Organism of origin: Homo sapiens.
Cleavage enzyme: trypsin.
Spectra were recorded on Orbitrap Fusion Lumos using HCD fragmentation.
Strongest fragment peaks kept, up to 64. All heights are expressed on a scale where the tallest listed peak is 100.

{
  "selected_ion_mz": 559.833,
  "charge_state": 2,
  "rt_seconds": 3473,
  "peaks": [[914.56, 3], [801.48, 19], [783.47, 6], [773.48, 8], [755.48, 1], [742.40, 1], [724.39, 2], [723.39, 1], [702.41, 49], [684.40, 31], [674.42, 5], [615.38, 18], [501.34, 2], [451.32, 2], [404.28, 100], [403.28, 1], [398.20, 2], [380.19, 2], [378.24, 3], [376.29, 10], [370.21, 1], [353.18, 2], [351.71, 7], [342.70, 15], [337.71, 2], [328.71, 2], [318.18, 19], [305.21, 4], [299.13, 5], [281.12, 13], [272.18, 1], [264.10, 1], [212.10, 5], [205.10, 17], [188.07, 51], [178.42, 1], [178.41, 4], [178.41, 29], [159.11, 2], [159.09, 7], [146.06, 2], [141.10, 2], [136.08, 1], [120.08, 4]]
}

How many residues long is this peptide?
7 amino acid residues.

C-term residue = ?
Tryptophan [W].

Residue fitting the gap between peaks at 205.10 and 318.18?
Observed 113.08, residue mass 113.08, matched to leucine or isoleucine (L/I).

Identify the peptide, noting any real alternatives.
1. (tmtpro)-VPNSVLW, 0.99

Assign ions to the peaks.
[(159.09, "imm W"), (205.10, "y1"), (212.10, "PN internal"), (281.12, "PNS-H2O internal"), (299.13, "PNS internal"), (305.21, "cleaved tag"), (318.18, "y2"), (376.29, "a1"), (398.20, "PNSV internal"), (404.28, "b1"), (501.34, "b2"), (615.38, "b3"), (674.42, "a4"), (684.40, "b4-H2O"), (702.41, "b4"), (773.48, "a5"), (783.47, "b5-H2O"), (801.48, "b5"), (914.56, "b6")]